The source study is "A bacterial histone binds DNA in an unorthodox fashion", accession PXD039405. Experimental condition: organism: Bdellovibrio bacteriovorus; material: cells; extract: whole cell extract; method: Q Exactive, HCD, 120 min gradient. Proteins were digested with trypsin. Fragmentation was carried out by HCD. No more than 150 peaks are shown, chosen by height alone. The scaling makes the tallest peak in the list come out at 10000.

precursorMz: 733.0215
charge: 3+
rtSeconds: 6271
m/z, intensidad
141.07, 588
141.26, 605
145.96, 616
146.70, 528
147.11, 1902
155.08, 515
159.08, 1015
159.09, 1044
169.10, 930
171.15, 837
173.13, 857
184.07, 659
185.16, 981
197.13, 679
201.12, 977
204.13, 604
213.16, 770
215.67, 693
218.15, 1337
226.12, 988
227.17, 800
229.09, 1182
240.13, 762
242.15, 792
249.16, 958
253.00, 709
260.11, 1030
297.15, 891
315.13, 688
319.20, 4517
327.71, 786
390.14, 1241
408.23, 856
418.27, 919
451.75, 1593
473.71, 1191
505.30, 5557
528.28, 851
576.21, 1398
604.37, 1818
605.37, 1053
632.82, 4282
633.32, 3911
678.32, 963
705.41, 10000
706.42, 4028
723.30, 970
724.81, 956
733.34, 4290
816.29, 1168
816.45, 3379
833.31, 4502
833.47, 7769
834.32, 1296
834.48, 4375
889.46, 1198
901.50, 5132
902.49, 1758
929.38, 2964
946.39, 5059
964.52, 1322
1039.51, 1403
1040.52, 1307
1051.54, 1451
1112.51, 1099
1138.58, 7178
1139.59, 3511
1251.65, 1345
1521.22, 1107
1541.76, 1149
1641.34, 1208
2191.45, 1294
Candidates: {"GEQNM(ox)QELISSMQTVSVTAK": 0.99}
Mods: oxidation on M5 | Chemical formula: C89H153N25O35S2 | Mass error: +1.1 ppm | Explained intensity: 60% | Protein match: Methyl-accepting chemotaxis protein (trg, Q6MJZ4) | Taxon: Bdellovibrio bacteriovorus | Observed mass: 2196.043 Da | Order not fixed by the main ion series: G1-Q3, N4-M5, Q6-E7
Assigned peaks:
y1+	147.11
a2+	159.08
y2-NH3+	201.12
y2+	218.15
internal-LI	227.17
internal-MQ	260.11
b3+	315.13
y3+	319.20
internal-QNM(ox)	390.14
y8-H2O++	408.23
y4+	418.27
y5+	505.30
b5+	576.21
y6+	604.37
y6+ M+1	605.37
y7+	705.41
y7+ M+1	706.42
b7-NH3+	816.29
y8-NH3+	816.45
b7+	833.31
y8+	833.47
y8+ M+1	834.48
b8-NH3+	929.38
b8+	946.39
y9+	964.52
y10+	1051.54
y11+	1138.58
y11+ M+1	1139.59
y12+	1251.65